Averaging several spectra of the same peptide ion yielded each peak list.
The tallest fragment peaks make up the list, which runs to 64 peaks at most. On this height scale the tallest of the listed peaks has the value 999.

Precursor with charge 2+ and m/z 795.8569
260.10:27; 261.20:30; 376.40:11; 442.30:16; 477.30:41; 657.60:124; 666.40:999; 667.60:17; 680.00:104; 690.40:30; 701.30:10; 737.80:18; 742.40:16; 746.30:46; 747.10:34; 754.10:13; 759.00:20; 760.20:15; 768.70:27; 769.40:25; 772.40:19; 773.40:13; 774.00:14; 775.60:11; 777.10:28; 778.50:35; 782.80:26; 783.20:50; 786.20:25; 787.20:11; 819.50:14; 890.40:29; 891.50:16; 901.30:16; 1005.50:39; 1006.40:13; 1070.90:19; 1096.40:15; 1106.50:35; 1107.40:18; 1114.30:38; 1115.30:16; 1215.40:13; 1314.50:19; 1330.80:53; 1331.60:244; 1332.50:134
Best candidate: VC(+57.02)PQTDAENVTDNK
Confidence: 99%
Close rivals: none found
Residues the ladder does not order: P3-Q4, N9-V10, T11-D12, N13-K14
Marked peaks:
666.40,y12++
1331.60,y12+
1332.50,y12+ M+1
657.60,y12-H2O++
746.30,y13++
477.30,y4+
1005.50,y9+
1106.50,y10+
261.20,y2+
690.40,y6+
890.40,y8+
260.10,b2+
772.40,b7+
1107.40,y10+ M+1
891.50,y8+ M+1
1006.40,y9+ M+1

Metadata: Sample source (organism): Rattus norvegicus. Acquired with CID fragmentation. The fragment scans are low resolution (about ±0.5 m/z).